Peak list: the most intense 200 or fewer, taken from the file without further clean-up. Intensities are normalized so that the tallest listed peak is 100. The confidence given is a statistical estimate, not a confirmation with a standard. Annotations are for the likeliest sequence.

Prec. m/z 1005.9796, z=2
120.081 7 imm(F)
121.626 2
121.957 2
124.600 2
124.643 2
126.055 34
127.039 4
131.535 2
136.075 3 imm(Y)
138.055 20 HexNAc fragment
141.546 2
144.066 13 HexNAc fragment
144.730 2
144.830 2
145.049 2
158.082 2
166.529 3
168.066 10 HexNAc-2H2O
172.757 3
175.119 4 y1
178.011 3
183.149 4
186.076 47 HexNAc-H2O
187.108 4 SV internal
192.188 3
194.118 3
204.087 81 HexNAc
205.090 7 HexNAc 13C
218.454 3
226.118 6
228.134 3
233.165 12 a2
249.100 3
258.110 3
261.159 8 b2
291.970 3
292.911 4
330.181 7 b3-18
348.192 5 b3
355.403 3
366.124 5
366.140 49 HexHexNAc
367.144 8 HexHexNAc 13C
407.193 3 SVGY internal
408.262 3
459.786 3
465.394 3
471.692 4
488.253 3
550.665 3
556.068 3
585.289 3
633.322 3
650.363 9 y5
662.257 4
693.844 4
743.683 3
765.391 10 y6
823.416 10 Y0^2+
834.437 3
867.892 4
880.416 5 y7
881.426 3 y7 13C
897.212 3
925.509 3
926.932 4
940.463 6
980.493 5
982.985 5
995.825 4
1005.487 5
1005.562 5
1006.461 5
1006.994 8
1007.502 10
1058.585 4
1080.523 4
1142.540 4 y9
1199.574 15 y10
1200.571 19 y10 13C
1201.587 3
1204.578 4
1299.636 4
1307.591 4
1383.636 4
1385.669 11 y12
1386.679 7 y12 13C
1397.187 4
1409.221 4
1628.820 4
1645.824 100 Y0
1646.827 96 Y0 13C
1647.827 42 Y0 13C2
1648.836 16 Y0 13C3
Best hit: FISVGYVDDTQFVR with O-linked sugar of composition HexNAc1Hex1 (+365.132 Da); the site is not settled
Reliability: 0.90

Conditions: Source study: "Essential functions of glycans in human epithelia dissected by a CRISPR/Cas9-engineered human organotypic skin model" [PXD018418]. Species of origin: Homo sapiens. Human N/TERT-1 keratinocytes, used to build CRISPR/Cas9-engineered organotypic skin tissues, were profiled for O-GalNAc glycoproteome. Digests were desialylated, enriched by Jacalin lectin weak affinity chromatography and fractionated at high pH before ETD/HCD analysis. Digested with trypsin. Spectra were acquired on Orbitrap Fusion Lumos.